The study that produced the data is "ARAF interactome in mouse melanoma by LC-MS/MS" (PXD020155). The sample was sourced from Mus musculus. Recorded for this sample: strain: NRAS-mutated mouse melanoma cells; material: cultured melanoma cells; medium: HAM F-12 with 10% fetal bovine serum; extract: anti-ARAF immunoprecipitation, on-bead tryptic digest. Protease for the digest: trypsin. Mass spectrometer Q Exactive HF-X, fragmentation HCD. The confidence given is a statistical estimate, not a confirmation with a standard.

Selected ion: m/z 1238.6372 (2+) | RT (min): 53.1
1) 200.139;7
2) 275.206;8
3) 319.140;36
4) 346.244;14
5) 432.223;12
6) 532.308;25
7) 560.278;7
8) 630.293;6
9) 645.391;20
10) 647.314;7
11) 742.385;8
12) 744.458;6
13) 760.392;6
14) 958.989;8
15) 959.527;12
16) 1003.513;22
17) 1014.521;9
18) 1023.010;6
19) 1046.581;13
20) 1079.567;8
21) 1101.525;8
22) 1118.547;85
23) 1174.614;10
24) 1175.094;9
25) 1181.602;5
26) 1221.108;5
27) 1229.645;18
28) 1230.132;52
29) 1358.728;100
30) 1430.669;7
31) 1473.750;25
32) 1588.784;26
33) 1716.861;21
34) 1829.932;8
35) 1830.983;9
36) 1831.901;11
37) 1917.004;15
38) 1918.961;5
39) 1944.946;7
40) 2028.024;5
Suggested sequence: NGFIQSLKDDPSQSTNVLGEAKK [very high, 99%]
Modified residues: none | Molecular formula: C106H174N30O38 | Monoisotopic mass: 2475.2605 Da | Share of listed intensity explained: 92% | Bonds covered: 15 of 22 | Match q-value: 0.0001 | Species: Staphylococcus aureus
Fragment annotation:
200.139: AK internal
275.206: y_2
319.140: b_3
346.244: y_3
432.223: b_4
532.308: y_5
560.278: b_5
630.293: b_6-17
645.391: y_6
647.314: b_6
742.385: b_7-18
744.458: y_7
760.392: b_7
958.989: y_18^2
1003.513: b_9
1014.521: y_19-17^2
1023.010: y_19^2
1046.581: y_10
1079.567: y_20^2
1101.525: b_21^2
1118.547: b_10
1181.602: y_22^2
1229.645: prec-18^2
1230.132: prec-17^2
1358.728: y_13
1430.669: b_13
1473.750: y_14
1588.784: y_15
1716.861: y_16
1829.932: y_17
1831.901: b_17
1917.004: y_18
1944.946: b_18
2028.024: y_19-17